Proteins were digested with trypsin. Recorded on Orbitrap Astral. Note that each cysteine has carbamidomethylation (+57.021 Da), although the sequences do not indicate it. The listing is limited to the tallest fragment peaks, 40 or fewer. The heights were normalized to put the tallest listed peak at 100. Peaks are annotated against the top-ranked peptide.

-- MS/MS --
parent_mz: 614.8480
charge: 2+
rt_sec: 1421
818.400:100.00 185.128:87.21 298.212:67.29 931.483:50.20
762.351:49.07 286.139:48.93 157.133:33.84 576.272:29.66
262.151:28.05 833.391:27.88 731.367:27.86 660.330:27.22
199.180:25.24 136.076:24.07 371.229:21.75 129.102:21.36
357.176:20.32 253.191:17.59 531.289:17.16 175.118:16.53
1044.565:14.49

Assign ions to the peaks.
157.133 (a2), 175.118 (y1), 185.128 (b2), 298.212 (b3), 357.176 (internal-EVQ), 531.289 (y4), 660.330 (y5), 731.367 (y6), 818.400 (y7), 931.483 (y8), 1044.565 (y9)

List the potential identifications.
ALLLSAEEVQR (99%)

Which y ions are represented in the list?
y1, y4, y5, y6, y7, y8 and y9.